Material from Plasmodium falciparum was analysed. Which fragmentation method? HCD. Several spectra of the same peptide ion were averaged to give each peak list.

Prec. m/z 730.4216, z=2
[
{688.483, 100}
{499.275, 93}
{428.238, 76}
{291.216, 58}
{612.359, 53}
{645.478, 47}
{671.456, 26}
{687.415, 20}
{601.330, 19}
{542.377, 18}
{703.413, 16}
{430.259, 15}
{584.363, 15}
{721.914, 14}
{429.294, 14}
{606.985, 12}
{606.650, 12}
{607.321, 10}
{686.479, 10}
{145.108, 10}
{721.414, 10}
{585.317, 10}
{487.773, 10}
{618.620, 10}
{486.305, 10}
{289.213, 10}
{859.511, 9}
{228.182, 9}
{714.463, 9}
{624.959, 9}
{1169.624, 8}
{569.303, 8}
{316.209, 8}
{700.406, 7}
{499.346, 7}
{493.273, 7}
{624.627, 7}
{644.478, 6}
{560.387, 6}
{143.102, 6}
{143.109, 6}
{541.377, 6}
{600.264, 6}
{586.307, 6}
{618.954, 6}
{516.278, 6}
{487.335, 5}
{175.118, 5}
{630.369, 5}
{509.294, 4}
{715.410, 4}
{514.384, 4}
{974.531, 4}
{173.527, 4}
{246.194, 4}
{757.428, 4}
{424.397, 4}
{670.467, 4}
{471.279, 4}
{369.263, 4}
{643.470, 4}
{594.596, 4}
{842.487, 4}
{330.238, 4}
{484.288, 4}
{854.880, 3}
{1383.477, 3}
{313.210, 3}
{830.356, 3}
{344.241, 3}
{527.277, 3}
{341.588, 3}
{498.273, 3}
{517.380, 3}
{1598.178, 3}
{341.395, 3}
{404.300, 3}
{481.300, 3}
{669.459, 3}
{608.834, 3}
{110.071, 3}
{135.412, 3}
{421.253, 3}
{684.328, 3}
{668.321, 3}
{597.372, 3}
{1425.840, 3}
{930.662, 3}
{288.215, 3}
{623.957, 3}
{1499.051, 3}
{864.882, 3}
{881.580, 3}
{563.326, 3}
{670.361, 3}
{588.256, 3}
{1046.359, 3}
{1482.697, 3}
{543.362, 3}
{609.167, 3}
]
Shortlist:
- (+144.10)-VLEDRPLSDK(+144.10) (confidence 99%)
Modified residues: an iTRAQ 4-plex tag on the N-terminus and an iTRAQ 4-plex tag on K10
Chemical formula: C58[13C]6H110N16[15N]2O20
Stretches of unproven order: L2-E3, P6-L7, S8-D9
Identified fragments:
ion	m/z
whole tag	145.108
y1+	291.216
y6-H2O++	421.253
y6++	430.259
b7++	484.288
b3+	486.305
y7++	487.773
y3+	493.273
b9++	585.317
b4+	601.330
y9++	608.834
y5+	703.413
parent-H2O++	721.414
parent-NH3++	721.914
b5+	757.428
y6-NH3+	842.487
y6+	859.511
y7+	974.531
b9+	1169.624